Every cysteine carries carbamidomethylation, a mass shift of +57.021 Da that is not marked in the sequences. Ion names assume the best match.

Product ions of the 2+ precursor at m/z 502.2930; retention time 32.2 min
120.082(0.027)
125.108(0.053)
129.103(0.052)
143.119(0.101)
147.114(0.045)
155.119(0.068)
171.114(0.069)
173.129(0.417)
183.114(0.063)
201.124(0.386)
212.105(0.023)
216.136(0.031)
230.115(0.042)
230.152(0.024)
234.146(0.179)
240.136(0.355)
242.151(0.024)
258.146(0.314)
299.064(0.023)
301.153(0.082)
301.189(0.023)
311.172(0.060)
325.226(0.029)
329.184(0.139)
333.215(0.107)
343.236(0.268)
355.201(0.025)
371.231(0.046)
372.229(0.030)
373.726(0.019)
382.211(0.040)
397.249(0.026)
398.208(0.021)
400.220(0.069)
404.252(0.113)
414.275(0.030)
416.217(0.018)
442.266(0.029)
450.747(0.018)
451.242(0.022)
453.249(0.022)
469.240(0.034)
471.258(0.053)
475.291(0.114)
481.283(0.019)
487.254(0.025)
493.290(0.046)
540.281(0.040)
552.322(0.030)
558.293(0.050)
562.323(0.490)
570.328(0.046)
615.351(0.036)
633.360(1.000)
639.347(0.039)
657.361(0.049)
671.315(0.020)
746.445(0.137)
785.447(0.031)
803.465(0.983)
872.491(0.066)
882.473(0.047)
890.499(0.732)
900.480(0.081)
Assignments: y1 147.114, y2 234.146, y3 333.215, y4 404.252, y5 475.291, y6 562.323, y7 633.360, y8 746.445, y8(2+) 373.726, y9 803.465, y10 890.499, b2 201.124, b3 258.146, b4 371.231, b5 442.266, y1-H2O 129.103, y2-H2O 216.136, y7-H2O 615.351, y10-H2O 872.491, b2-H2O 183.114, b3-H2O 240.136, a2 173.129, a3 230.152, a4 343.236, a5 414.275, p-H2O(2+) 493.290, int. GL-CO 143.119, int. GL 171.114, int. ASA-H2O 212.105, int. ASA 230.115, int. GLA 242.151, int. ASAA 301.153, int. SGLA 329.184
Proposed peptide: LSGLASAAVSK
Probability: 99%
Other candidates: nothing close
Mods: none | Share of listed intensity explained: 85% | Backbone bonds with an ion: 10 of 10 | Observed mass: 1002.571 Da | Stretches of unproven order: none

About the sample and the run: The sample was taken from Homo sapiens. MS2 fragmentation method: HCD.